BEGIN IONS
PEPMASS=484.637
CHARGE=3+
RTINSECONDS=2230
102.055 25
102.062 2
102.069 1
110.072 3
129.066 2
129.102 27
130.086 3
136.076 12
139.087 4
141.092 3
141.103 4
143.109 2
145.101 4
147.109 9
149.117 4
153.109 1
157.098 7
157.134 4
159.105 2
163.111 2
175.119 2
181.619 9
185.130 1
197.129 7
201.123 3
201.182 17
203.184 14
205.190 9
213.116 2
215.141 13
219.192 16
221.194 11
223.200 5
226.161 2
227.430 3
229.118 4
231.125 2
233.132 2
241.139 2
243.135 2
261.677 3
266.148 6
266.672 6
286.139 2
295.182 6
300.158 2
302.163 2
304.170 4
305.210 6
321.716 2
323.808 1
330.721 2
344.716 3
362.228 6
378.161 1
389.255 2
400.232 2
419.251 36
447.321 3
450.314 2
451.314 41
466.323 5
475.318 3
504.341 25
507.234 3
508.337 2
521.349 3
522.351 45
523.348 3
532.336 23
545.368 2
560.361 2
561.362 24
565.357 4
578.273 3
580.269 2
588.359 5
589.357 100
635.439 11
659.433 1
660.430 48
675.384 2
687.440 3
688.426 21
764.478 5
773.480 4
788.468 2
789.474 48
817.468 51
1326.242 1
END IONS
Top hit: [iTRAQ8plex]-NIGVIEAK[iTRAQ8plex], probability 35%; else [iTRAQ8plex]-NIGVIAEK[iTRAQ8plex], probability 35%
Two adjacent residues could be the other way round.
Measured neutral mass: 1450.889 Da
Fragment annotation (first sequence): y1 +K[iTRAQ8plex] at 451.314 | y1++ at 226.161 | y2 +A at 522.351 | y2++ at 261.677 | y4 +IE at 764.478 | b1 +[iTRAQ8plex]-N at 419.251 | b2 +I at 532.336 | b3 +G at 589.357 | b4 +V at 688.426 | a2 at 504.341 | a3 at 561.362 | a4 at 660.430 | imm(E) at 102.055 | whole tag at 305.210

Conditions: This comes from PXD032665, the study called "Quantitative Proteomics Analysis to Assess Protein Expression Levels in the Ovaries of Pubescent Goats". The sample under study is from Capra hircus. Conditions of this sample: strain: Anhui white goat; material: ovary; itraq mix: prepubertal and pubertal ovaries. Peptides were generated by digestion with trypsin. Data acquired on Q Exactive HF.